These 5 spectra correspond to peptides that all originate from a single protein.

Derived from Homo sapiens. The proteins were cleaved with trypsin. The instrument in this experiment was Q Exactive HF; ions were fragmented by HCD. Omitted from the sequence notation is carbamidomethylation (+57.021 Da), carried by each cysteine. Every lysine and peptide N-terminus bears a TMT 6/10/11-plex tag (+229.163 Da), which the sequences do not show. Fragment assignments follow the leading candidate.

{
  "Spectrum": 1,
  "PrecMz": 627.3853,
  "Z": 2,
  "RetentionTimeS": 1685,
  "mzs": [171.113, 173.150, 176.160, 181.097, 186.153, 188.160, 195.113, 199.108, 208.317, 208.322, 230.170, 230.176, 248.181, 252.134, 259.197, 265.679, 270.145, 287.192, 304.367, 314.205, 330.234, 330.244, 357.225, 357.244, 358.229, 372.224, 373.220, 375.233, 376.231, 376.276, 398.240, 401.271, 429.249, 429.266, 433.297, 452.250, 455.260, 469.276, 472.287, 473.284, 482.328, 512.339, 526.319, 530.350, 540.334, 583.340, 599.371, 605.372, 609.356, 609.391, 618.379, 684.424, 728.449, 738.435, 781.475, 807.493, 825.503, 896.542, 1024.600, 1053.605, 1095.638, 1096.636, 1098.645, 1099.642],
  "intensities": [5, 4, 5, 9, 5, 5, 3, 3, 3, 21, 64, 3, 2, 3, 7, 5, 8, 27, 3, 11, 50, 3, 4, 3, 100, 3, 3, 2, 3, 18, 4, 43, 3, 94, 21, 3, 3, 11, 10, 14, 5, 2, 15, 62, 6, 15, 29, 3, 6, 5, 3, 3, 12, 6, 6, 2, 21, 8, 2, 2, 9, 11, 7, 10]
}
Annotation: b2 (358.229) | b3 (429.266) | whole tag (230.170) | y3 (530.350) | a2 (330.234) | a3 (401.271) | b1 (287.192) | y6 (825.503) | y2 (433.297) | y1 (376.276) | b4 (526.319) | y5 (728.449) | y4²⁺ (314.205) | int PT-H2O (181.097) | int APT (270.145) | y7 (896.542) | a1 (259.197) | b5-H2O (609.356) | int PT-CO (171.113) | y4-H2O (609.391) | parent-H2O²⁺ (618.379) | int PPG (252.134) | int PT (199.108) | int PP (195.113) | y6-H2O (807.493) | y3-H2O (512.339)
Proposed sequence: GAAPTPPGK [near certain, 99%]

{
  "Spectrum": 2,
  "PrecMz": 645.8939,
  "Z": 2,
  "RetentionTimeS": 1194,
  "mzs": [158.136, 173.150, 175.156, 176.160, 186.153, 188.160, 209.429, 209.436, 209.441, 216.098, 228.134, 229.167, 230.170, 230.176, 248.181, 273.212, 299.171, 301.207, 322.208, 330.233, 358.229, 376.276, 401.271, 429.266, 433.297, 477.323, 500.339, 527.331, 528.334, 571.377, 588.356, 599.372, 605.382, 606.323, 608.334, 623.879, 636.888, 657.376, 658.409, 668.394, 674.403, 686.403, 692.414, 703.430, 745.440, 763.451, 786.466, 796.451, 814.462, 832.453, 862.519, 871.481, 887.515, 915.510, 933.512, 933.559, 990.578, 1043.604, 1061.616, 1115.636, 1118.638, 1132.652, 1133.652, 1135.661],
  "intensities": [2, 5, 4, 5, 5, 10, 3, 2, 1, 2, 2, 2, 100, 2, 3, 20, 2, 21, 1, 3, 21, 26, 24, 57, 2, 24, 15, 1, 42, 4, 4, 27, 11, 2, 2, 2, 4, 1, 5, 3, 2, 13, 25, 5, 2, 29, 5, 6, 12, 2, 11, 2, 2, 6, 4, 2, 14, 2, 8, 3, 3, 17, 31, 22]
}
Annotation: whole tag (230.170) | b3 (429.266) | b4 (528.334) | y5 (763.451) | b5 (599.372) | y1 (376.276) | y4 (692.414) | y2 (477.323) | a3 (401.271) | b2 (358.229) | b1 (301.207) | a1 (273.212) | a4 (500.339) | y8 (990.578) | b6 (686.403) | b7 (814.462) | y3 (605.382) | y6 (862.519) | b8 (915.510) | b7-H2O (796.451) | a7 (786.466) | a6 (658.409) | y3-NH3 (588.356) | a5 (571.377) | parent-H2O²⁺ (636.888) | b6-H2O (668.394) | a2 (330.233) | a8 (887.515) | y7 (933.559) | int GAV (228.134) | y5-H2O (745.440) | int GAVA (299.171) | y4-H2O (674.403) | int SQ (216.098)
Proposed sequence: AGAVASQTK [near certain, 99%]

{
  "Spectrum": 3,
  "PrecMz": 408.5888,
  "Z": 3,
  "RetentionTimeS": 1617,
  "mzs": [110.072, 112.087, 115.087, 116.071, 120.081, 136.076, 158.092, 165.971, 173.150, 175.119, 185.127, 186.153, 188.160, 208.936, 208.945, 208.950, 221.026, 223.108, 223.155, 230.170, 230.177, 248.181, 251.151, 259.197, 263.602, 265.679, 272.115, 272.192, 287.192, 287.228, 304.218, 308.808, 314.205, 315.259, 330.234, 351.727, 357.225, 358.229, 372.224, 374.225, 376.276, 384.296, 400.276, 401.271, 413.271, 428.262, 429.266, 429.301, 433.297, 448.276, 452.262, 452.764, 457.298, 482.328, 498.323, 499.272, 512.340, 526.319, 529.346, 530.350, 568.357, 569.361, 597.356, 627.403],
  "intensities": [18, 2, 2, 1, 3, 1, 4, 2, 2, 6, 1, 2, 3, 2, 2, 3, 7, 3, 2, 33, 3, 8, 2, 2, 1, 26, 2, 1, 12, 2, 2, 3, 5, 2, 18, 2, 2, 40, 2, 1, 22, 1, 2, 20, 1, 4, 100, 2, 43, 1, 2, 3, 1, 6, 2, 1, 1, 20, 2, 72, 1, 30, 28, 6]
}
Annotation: b3 (429.266) | y3 (530.350) | y2 (433.297) | b2 (358.229) | whole tag (230.170) | a5 (569.361) | b5 (597.356) | y3²⁺ (265.679) | y1 (376.276) | b4 (526.319) | a3 (401.271) | a2 (330.234) | b1 (287.192) | y4 (627.403) | y4²⁺ (314.205) | a1 (259.197) | a4 (498.323) | y3-H2O (512.340)
Proposed sequence: GAAPAPPGK [near certain, 99%]

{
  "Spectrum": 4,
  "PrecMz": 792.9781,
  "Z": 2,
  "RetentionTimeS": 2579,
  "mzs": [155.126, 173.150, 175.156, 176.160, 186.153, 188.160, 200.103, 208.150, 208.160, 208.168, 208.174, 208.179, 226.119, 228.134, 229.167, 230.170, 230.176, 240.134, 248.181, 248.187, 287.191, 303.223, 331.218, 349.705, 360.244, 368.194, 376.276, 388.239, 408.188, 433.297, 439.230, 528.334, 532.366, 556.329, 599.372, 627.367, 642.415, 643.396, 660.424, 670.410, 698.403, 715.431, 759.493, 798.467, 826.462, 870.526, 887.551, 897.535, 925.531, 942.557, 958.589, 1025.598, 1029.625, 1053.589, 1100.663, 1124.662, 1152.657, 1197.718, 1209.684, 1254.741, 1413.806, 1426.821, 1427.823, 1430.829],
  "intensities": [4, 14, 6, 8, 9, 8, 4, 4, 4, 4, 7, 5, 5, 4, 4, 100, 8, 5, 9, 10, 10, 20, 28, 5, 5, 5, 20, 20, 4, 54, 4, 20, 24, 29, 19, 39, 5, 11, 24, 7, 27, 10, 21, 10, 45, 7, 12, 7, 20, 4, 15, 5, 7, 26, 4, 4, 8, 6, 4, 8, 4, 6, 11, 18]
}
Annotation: whole tag (230.170) | y2 (433.297) | b7 (826.462) | b5 (627.367) | b4 (556.329) | b1 (331.218) | b6 (698.403) | b9 (1053.589) | y3 (532.366) | y4 (660.424) | y5 (759.493) | a4 (528.334) | b8 (925.531) | b2 (388.239) | a1 (303.223) | y1 (376.276) | a5 (599.372) | y7 (958.589) | y6 (887.551) | y4-NH3 (643.396) | a7 (798.467) | y11 (1254.741) | b10 (1152.657) | a8 (897.535) | y6-NH3 (870.526) | a6 (670.410) | y8 (1029.625) | y10 (1197.718) | y4-H2O (642.415) | a2 (360.244) | int PAA (240.134) | a9 (1025.598) | int GPA (226.119) | int AQ (200.103) | int PAAAQ (439.230) | a10 (1124.662) | int QV (228.134) | b11 (1209.684) | y9 (1100.663)
Proposed sequence: TGPAAAQVQVGK [near certain, 99%]

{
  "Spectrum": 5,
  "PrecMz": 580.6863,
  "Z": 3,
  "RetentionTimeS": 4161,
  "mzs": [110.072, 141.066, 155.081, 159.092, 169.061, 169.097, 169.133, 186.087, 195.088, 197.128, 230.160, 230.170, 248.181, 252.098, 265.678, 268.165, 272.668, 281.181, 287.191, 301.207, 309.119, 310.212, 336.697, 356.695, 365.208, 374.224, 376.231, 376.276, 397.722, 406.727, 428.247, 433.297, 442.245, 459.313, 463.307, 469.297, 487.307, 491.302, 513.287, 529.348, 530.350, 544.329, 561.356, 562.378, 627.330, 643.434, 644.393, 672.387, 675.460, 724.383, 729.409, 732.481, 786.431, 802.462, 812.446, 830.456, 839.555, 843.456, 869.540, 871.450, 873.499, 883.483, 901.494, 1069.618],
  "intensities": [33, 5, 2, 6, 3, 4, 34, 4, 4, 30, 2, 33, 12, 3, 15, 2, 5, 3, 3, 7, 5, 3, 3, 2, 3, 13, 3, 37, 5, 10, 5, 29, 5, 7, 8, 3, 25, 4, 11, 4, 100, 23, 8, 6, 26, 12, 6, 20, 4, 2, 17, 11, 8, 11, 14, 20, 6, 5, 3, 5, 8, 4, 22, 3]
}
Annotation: y3 (530.350) | y1 (376.276) | int PV-CO (169.133) | whole tag (230.170) | int PV (197.128) | y2 (433.297) | b3 (487.307) | b4 (544.329) | b8 (901.494) | b7 (830.456) | b5 (672.387) | b6 (729.409) | y3²⁺ (265.678) | b7-H2O (812.446) | b2 (374.224) | y4 (643.434) | a7 (802.462) | a8 (873.499) | a3 (459.313) | y6 (839.555) | a5 (644.393) | int GQ (186.087) | int AP (169.097) | b8-H2O (883.483) | b1 (287.191) | int PVL (310.212) | b3-H2O (469.297) | int APV (268.165) | int PG (155.081)
Proposed sequence: GSLGQGTAPVLPGK [near certain, 99%]

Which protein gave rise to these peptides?
Treacle protein (TCOF1, Q13428).

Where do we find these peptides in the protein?
AGAVASQTK (323-331), GAAPAPPGK (385-393), TGPAAAQVQVGK (459-470), GSLGQGTAPVLPGK (733-746), GAAPTPPGK (910-918).

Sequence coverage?
Residue count: 53 covered of 1488 total (4%).